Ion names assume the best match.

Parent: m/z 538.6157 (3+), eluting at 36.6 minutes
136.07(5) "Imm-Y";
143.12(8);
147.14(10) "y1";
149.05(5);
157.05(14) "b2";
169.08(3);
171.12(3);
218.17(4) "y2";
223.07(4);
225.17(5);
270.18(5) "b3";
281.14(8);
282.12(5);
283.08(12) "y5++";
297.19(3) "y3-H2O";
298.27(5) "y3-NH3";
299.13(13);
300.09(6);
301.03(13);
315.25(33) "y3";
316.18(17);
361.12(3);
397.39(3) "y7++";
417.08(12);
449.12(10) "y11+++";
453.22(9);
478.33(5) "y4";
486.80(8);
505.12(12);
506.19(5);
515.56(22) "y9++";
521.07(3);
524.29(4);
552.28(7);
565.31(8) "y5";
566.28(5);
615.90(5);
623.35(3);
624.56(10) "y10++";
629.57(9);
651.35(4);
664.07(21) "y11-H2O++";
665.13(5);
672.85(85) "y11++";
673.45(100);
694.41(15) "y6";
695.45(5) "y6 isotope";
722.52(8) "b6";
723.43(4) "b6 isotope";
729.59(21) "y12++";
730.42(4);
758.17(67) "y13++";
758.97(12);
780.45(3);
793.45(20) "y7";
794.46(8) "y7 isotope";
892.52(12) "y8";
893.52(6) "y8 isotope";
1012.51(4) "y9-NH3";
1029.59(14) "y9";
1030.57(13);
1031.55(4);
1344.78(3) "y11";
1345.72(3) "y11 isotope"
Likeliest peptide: VGLPW(+31.99)HVVESYPAK
Confidence: probable
PTMs: dioxidation on W5 | Chemical formula: C76H112N18O21 | Intensity explained: 58% | Cleavages seen: 13 of 13 | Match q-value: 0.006 | Neutral mass: 1612.825 Da | Order not shown by the fragments: none

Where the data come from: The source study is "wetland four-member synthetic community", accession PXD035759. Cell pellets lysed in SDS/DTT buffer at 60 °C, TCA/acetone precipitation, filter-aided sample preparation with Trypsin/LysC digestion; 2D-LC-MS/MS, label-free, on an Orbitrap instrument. Sample details: organism: Ruminiclostridium cellulolyticum + Desulfovibrio vulgaris + Methanospirillum hungatei + Methanosaeta concilii; strain: H10 + Hildenborough + JF-1 + GP6; material: cells (quad-culture cell pellet); medium: modified VM medium with 10 g/L cellulose. Proteins were subjected to digestion with trypsin. Precursors were fragmented using HCD; instrument: LTQ Orbitrap Elite. Expect fragment mass errors of up to 0.5 m/z.